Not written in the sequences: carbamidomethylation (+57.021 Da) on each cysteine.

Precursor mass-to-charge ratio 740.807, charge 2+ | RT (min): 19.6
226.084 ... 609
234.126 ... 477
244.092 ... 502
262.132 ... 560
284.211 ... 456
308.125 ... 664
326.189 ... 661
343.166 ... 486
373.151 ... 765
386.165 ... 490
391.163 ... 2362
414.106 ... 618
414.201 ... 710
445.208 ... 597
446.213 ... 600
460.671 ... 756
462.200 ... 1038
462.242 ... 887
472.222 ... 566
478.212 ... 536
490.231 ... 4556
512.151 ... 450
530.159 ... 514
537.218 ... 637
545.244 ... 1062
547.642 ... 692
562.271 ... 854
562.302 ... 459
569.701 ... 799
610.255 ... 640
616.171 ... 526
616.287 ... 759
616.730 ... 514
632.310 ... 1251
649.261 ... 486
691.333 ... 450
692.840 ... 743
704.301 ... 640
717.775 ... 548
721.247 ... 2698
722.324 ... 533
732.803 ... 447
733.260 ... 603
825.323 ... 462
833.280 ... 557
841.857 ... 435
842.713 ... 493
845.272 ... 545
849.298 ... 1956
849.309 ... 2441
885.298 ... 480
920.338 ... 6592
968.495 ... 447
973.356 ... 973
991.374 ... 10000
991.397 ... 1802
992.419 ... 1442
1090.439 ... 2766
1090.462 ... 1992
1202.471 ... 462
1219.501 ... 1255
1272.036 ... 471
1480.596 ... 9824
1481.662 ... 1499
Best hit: FNEVAAQY(+79.97)SEDK
Reliability: 0.99
Chemical formula: C61H90N15O26P
Theoretical neutral mass: 1479.5919 Da
Matched intensity: 62%
Backbone bonds with an ion: 8 of 11
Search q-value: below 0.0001
Source protein: Peptidyl-prolyl cis-trans isomerase NIMA-interacting 4 (PIN4, Q9Y237)
Protein positions: 64-75
Organism: Homo sapiens
Neutral mass: 1479.599 Da
Fragment annotation: 226.084 is int NE-H2O, 234.126 is a2, 244.092 is int NE, 373.151 is b3-H2O, 391.163 is b3, 414.201 is int NEVA, 460.671 is y7²⁺, 472.222 is b4-H2O, 478.212 is y4, 490.231 is b4, 537.218 is y9-NH3²⁺, 610.255 is y10²⁺, 632.310 is b6, 721.247 is y5, 849.298 is y6, 920.338 is y7, 973.356 is y8-H2O, 991.374 is y8, 1090.439 is b9, 1202.471 is y10-NH3, 1219.501 is y10, 1480.596 is precursor

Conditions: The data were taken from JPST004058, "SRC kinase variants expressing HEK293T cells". organism=Homo sapiens. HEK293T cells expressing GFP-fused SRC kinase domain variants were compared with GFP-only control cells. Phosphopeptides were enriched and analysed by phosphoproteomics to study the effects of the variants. The sample: strain: HEK293T; material: cell lysate; extract: TiO2 phosphopeptide enrichment. Protein cleavage by trypsin.